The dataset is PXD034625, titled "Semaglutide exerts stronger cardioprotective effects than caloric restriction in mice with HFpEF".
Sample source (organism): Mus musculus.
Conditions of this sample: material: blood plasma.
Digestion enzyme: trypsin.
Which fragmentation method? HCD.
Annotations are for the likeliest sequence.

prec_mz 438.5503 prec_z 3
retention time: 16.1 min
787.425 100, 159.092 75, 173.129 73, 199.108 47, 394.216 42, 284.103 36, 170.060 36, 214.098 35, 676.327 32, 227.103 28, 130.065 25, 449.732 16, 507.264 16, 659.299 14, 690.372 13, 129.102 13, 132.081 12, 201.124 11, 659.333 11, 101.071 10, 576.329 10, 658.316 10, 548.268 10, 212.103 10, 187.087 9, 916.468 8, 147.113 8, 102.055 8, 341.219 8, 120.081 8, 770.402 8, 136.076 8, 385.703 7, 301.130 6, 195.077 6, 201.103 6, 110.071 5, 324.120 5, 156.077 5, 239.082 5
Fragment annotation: 102.055 -> E immonium, 129.102 -> y1-H2O, 147.113 -> y1, 159.092 -> W immonium, 199.108 -> internal PE-CO, 212.103 -> internal NP, 227.103 -> internal PE, 284.103 -> b2-NH3, 301.130 -> b2, 385.703 -> y6-NH3²⁺, 394.216 -> y6²⁺, 449.732 -> y7-H2O²⁺, 507.264 -> y8²⁺, 576.329 -> y4, 690.372 -> y5, 770.402 -> y6-NH3, 787.425 -> y6, 916.468 -> y7
Sequence: WNPEPNC[+57.0215]IRK (99%)
Theoretical neutral mass: 1312.6346 Da; Bond coverage: 6 of 9; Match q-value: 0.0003; From protein: Complement factor H-related protein C (Cfhr4, Q0KHD3); Species: Mus musculus; Observed mass: 1312.629 Da; Residues whose order the peaks leave open: W1-N2, C7-R9